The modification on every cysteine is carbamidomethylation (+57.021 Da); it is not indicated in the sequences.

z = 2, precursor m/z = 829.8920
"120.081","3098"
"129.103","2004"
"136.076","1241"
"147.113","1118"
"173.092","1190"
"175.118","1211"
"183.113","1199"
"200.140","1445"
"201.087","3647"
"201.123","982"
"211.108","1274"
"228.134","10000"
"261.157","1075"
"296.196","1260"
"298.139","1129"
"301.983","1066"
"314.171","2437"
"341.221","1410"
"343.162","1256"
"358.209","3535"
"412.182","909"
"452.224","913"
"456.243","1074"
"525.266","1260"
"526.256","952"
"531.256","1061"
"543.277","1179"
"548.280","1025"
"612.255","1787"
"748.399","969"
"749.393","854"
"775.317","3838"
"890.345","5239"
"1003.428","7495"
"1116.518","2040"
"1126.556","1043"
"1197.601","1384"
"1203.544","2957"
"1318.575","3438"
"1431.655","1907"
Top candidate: INLDSILDYCYNR
Chance of being right: 0.90
Not ruled out: -
Error: -4.6 ppm
Explained intensity: 64%
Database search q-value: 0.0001
Measured neutral mass: 1657.769 Da
Residues whose order the peaks leave open: I1-N2, Y11-N12
Fragment matches: b_2 (228.134); y_7 (1003.428); y_6 (890.345); y_5 (775.317); y_10 (1318.575); y_9 (1203.544); y_8 (1116.518); y_11 (1431.655); y_4 (612.255); a_2 (200.140); b_3 (341.221); b_2-NH3 (211.108); b_5-H2O (525.266); NLD internal (343.162); immonium Y (136.076); y_1 (175.118); SI-H2O internal (183.113); b_5 (543.277); b_4 (456.243); SI internal (201.123); y_3 (452.224)

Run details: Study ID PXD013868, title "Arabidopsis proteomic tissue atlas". Material from Arabidopsis thaliana was analysed. Sample details: strain: Columbia-0; genotype: wild type. Peptides were generated by digestion with trypsin. Fragment spectra were generated by HCD and measured on Q Exactive HF.